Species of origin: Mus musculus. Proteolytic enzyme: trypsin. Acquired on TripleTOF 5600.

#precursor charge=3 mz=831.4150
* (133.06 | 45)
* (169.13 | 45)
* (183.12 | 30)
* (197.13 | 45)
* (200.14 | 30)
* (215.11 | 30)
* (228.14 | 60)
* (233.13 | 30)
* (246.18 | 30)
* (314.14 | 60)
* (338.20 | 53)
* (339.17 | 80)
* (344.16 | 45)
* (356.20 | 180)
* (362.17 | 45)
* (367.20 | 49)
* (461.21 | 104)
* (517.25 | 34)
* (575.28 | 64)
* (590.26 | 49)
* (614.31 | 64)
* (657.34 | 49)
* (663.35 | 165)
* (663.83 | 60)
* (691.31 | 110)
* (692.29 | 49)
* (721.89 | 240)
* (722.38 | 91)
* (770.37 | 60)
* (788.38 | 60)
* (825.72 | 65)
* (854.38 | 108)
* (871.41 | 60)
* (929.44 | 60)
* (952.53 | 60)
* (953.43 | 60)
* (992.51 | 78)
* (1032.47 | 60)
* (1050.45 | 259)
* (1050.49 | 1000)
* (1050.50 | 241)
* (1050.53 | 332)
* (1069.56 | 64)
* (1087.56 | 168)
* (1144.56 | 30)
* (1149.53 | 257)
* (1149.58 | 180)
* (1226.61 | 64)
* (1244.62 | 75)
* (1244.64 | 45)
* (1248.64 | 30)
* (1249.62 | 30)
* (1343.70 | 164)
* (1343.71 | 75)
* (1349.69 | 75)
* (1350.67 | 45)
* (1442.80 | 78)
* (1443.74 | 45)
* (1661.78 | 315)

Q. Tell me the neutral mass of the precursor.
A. A neutral mass of 2491.223 Da follows from (m/z − 1.00728) × 3.

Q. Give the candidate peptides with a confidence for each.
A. {"NLQPDTPYTITVVPVYTEGDGGR": 0.99}

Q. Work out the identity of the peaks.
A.
197.13,int. VP
200.14,a2
215.11,y2-NH3
228.14,b2
339.17,b3-NH3
344.16,int. TPY-H2O
356.20,b3
362.17,int. TPY
461.21,y5
575.28,y11(2+)
590.26,y6
691.31,y7
854.38,y8
929.44,b8
953.43,y9
1032.47,y10-H2O
1050.49,y10
1149.53,y11
1226.61,b11-H2O
1244.62,b11
1248.64,y12
1343.70,b12
1349.69,y13